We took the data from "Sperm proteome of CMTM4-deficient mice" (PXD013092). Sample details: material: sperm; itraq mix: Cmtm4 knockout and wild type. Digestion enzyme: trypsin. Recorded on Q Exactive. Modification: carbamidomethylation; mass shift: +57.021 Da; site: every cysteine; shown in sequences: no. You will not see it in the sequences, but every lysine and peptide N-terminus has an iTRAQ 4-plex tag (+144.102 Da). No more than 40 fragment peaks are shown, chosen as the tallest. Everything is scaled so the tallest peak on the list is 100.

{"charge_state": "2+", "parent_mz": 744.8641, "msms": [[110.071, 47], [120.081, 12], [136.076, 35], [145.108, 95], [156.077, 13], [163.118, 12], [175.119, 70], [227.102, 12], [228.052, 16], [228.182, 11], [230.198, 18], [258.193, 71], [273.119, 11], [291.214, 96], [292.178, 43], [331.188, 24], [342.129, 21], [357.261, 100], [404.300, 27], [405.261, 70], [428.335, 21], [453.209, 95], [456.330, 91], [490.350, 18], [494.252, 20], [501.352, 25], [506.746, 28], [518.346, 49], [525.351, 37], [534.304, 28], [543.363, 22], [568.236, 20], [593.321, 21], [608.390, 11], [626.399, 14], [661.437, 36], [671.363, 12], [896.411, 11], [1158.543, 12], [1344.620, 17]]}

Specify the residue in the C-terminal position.
Arginine (R)

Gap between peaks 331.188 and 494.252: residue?
Taking the difference yields 163.064, in agreement with tyrosine (Y), residue mass 163.063.

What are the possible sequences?
1. WYVVQTDYDR - 99%

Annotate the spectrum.
immonium Y 136.08, tag ion 145.11, y1 175.12, y2-NH3 273.12, b1 331.19, y3 453.21, b2 494.25, y4 568.24, b3 593.32, y7 896.41, y9 1158.54

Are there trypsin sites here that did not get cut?
It has none.

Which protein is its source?
Acid ceramidase (Asah1, Q3U8A7), residues 313 to 322.

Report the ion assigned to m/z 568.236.
What appears at m/z 568.236 is y4, namely the last 4 residues (DYDR), charge 1+.